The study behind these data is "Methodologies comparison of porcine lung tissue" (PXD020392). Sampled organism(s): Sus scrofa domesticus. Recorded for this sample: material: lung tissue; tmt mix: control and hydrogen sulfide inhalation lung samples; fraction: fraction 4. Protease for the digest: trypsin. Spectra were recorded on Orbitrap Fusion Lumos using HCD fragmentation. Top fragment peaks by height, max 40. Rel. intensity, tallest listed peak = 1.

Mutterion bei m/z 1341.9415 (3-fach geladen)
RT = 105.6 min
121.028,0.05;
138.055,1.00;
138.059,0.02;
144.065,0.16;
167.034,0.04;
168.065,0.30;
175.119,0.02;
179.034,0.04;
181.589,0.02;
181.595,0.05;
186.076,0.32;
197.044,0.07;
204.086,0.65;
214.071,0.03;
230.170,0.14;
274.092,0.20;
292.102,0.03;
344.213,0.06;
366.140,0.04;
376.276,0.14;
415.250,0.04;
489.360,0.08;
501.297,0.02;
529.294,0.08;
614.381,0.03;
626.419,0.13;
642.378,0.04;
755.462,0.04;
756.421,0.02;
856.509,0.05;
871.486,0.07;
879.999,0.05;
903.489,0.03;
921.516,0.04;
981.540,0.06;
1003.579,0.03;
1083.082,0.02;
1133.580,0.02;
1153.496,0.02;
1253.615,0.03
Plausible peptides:
1. [TMT6plex]-NANLNFTEHLK[TMT6plex] plus an N-glycan near 2264 Da; its composition is open, taking the precursor as the M+1 isotope peak 0.90
Assigned peaks:
376.276 y1
489.360 y2
626.419 y3
755.462 y4
856.509 y5
1003.579 y6
344.213 b1
415.250 b2
529.294 b3
642.378 b4
756.421 b5
903.489 b6
1133.580 b8
1253.615 b9-NH3
501.297 a3
614.381 a4
138.055 ox HexNAc fragment
144.065 ox HexNAc fragment
168.065 ox HexNAc-2H2O
186.076 ox HexNAc-H2O
204.086 ox HexNAc
366.140 ox HexHexNAc
879.999 Y0++
981.540 Y1++
1083.082 Y2++
230.170 tag ion